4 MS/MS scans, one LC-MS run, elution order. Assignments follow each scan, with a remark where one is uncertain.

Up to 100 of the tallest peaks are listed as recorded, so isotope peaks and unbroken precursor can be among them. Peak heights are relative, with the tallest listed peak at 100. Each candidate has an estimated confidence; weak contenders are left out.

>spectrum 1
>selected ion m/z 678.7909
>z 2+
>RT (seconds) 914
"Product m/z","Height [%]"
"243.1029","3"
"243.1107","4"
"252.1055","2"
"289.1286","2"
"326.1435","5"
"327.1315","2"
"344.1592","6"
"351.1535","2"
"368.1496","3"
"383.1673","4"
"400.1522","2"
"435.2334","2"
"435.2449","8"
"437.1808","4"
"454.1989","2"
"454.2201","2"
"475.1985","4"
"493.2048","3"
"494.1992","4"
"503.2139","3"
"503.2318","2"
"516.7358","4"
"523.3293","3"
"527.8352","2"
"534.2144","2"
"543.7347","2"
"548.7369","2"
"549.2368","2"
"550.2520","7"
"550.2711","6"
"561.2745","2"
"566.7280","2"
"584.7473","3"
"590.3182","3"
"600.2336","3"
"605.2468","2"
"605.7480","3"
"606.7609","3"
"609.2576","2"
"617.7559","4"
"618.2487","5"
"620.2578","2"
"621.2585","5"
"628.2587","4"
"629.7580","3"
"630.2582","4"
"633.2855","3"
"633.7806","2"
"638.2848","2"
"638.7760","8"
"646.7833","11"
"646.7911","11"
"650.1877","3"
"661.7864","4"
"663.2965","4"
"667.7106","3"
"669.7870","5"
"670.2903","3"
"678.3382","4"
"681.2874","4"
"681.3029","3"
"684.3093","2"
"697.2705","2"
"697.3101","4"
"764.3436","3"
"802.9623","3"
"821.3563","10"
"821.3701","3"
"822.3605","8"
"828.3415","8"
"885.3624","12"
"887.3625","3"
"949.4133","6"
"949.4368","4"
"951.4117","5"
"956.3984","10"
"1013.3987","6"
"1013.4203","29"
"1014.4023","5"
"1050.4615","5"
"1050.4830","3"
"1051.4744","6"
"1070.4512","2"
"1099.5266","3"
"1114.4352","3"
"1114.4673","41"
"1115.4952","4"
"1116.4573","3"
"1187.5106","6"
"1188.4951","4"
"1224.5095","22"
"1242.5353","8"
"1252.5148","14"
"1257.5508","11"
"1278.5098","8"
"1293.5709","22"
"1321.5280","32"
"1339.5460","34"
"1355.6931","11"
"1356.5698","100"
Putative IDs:
- NQTGAGM[Oxidation]MDC[Carbamidomethyl]KK, probability 75%
- NQTGAGMM[Oxidation]DC[Carbamidomethyl]KK, probability 20%
These differ only in where the modification sits.
Neutral mass: 1355.567 Da
Annotation, taking the likeliest candidate:
243.11,b2
326.14,b3-H2O
327.13,b3-NH3
344.16,b3
383.17,b4-H2O
435.23,y3
454.20,b5-H2O
548.74,y10-H2O++
549.24,y10-H2O++ iso1
550.27,y4
605.75,b11++
646.79,precursor-CH4SO++
663.30,y5-H2O
669.79,precursor-H2O++
670.29,precursor-H2O++ iso1
681.30,y5
764.34,y6-CH4SO
821.37,y7-CH4SO
828.34,y6
885.36,y7
956.40,y8
1013.42,y9
1114.47,y10
1224.51,y11-H2O
1242.54,y11
1356.57,precursor

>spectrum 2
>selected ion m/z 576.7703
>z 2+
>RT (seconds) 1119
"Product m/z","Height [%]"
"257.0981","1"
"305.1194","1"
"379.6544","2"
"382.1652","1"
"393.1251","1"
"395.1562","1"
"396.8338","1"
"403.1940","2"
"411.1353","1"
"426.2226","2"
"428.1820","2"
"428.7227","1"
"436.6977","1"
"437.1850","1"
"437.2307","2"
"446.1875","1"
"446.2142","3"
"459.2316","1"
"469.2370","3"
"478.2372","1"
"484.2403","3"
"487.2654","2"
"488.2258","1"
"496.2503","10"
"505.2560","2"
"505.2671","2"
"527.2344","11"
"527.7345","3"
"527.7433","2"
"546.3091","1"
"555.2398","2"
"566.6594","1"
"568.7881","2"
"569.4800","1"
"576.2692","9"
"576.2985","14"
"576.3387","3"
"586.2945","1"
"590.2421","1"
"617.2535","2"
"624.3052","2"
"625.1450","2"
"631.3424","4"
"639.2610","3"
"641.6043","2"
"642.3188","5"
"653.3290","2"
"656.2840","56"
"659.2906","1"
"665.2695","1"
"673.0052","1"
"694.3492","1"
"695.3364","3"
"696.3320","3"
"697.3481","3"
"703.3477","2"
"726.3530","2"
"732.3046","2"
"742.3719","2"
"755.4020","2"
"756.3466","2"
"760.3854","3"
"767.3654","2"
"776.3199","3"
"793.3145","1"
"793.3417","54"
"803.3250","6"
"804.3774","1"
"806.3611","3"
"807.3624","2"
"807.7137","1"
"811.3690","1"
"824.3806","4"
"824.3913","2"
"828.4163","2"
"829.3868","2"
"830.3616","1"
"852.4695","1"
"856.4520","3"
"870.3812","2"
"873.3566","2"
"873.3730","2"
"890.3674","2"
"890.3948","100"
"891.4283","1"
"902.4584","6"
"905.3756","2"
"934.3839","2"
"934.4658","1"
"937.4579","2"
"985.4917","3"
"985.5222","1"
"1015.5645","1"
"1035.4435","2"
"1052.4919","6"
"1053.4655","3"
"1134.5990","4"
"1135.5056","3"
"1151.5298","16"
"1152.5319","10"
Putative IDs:
- VYPHC[Carbamidomethyl]SYAR, probability 99%
Molecular formula: C51H73N15O14S
Neutral mass: 1151.526 Da
Annotation:
393.13,int C[Carbamidomethyl]SY-H2O
411.14,int C[Carbamidomethyl]SY
436.70,y7-H2O++
437.19,y7-NH3++
478.24,y4-H2O
496.25,y4
527.23,y8++
527.73,y8++ iso1
656.28,y5
776.32,y6-NH3
793.34,y6
873.37,y7-NH3
890.39,y7
1035.44,y8-H2O
1053.47,y8
1152.53,precursor

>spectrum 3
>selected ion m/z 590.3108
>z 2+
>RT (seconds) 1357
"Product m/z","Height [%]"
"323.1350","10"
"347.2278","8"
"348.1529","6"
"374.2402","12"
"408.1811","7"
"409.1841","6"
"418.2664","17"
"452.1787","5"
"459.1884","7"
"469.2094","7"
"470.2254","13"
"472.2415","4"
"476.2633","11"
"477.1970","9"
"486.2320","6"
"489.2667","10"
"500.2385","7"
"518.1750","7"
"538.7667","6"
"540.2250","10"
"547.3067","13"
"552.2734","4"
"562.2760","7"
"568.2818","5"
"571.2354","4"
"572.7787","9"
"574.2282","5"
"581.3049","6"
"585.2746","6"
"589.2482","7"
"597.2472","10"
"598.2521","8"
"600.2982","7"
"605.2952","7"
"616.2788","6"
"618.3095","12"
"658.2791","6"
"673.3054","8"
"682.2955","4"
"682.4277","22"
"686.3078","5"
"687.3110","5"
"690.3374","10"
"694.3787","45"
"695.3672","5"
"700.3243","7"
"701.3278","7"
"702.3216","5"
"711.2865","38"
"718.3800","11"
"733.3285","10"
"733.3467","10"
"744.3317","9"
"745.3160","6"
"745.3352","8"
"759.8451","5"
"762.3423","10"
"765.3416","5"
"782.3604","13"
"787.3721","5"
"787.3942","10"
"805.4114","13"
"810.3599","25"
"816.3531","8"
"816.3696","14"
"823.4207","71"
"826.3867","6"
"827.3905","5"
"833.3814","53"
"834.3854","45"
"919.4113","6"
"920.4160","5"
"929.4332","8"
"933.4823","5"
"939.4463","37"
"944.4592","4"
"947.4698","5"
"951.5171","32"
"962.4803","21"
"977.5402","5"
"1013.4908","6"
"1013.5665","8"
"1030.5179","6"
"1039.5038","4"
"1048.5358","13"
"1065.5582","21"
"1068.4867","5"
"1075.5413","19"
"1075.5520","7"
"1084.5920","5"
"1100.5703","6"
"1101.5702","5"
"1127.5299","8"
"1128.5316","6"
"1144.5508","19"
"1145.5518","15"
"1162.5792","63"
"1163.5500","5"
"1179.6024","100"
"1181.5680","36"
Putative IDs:
- NNKEFEALSK, probability 99%
Molecular formula: C51H82N14O18
Neutral mass: 1178.607 Da
Annotation:
347.23,y3
348.15,int FEA
418.27,y4
469.21,b4-NH3
476.26,y8++
477.20,int EFEA
486.23,b4
547.31,y5
581.30,precursor-H2O++
616.28,b5-NH3
694.38,y6
744.33,b6-H2O
745.32,b6-NH3
745.34,b6-H2O iso1
762.34,b6
805.41,y7-H2O
816.35,b7-NH3
823.42,y7
833.38,b7
834.39,b7 iso1
929.43,b8-NH3
951.52,y8
1048.54,y9-NH3
1065.56,y9
1179.60,precursor

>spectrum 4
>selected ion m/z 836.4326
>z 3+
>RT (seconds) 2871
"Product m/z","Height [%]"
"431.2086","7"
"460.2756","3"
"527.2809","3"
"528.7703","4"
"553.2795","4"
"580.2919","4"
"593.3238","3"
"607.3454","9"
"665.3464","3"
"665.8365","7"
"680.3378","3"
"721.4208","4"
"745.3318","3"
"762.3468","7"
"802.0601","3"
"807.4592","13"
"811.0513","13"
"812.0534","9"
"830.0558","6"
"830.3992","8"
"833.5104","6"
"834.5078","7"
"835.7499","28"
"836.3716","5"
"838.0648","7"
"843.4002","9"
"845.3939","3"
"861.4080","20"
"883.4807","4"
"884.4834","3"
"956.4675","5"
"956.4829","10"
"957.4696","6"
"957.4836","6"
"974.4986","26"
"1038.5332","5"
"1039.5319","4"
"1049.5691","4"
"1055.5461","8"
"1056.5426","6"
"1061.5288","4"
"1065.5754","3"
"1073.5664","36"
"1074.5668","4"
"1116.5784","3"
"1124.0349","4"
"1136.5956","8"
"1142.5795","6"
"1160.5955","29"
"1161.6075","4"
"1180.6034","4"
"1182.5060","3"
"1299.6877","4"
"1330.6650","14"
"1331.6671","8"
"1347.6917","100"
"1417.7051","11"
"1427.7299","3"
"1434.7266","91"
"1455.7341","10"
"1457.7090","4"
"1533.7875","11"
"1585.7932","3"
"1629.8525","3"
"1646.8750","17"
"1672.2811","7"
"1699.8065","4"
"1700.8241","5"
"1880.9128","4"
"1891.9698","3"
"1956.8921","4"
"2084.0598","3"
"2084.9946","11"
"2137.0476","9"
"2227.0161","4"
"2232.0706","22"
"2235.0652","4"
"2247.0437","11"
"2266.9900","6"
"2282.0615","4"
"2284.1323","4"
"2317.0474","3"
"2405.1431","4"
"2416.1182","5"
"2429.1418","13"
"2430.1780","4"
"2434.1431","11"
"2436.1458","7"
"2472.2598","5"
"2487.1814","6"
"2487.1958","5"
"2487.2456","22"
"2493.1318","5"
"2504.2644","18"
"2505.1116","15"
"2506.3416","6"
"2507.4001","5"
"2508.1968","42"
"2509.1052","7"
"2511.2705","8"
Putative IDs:
- EFKNENVLVSPNSNQSIFEALK, probability 90%
Molecular formula: C111H175N29O37
Neutral mass: 2506.276 Da
Annotation:
431.21,b7++
460.28,y4
528.77,b9-NH3++
607.35,y5
665.35,y12-H2O++
665.84,y12-NH3++
762.35,b6
807.46,y7
843.40,b7-H2O
861.41,b7
956.48,b8-H2O
957.47,b8-NH3
957.48,b8-H2O iso1
974.50,b8
1049.57,y9
1055.55,b9-H2O
1056.54,b9-H2O iso1
1073.57,b9
1074.57,b9 iso1
1136.60,y10
1142.58,b10-H2O
1160.60,b10
1161.61,b10 iso1
1180.60,y21-H2O++
1330.67,y12-NH3
1331.67,y12-NH3 iso1
1347.69,y12
1417.71,y13-NH3
1434.73,y13
1533.79,y14
1629.85,y15-NH3
1646.88,y15
1700.82,b15

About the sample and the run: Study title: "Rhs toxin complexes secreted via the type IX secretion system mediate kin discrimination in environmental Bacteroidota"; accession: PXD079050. Sampled organism(s): Chryseobacterium nematophagum. Sample details: material: culture supernatant (secreted proteins); time: overnight culture; extract: TCA precipitation. The enzyme used for digestion was trypsin. MS instrument: timsTOF HT.